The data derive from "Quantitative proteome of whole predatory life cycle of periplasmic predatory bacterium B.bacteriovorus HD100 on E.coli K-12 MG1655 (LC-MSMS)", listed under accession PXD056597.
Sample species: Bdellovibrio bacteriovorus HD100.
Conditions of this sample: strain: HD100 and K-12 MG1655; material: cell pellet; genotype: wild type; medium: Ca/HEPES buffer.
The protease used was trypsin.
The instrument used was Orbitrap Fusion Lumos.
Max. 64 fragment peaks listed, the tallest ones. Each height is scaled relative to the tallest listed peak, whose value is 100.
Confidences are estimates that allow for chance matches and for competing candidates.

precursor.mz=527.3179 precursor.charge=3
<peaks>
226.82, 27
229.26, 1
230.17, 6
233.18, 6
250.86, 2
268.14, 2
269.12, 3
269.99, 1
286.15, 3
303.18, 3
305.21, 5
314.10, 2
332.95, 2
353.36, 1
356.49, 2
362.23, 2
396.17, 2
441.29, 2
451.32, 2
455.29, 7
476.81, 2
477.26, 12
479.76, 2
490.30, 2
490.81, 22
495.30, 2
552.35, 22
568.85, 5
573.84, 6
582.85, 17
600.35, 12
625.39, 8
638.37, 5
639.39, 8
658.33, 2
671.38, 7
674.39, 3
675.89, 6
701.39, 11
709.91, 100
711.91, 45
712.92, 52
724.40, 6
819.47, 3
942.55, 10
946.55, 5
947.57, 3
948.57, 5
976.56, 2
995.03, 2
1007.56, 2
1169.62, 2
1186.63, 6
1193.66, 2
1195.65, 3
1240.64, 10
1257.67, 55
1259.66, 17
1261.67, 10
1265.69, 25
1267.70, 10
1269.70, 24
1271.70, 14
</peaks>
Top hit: [TMTpro]-GDK[TMTpro]APSIQR
Probability correct: 99%
Modified residues: a TMTpro tag on the N-terminus and a TMTpro tag on K3 | Elemental formula: C56[13C]14H120N16[15N]4O20 | Theoretical neutral mass: 1578.9339 Da | Precursor mass error: -1.3 ppm | Cleavages seen: 6 of 8 | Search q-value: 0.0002 | Observed mass: 1578.932 Da | Order not shown by the fragments: P5-S6, Q8-R9
Matched peaks: 286.15: y2-17, 303.18: y2, 305.21: cleaved tag, 362.23: b1, 455.29: b3^2, 477.26: b2, 490.81: b4^2, 552.35: y7^2, 573.84: b6-18^2, 582.85: b6^2, 600.35: y5, 639.39: b7^2, 671.38: y6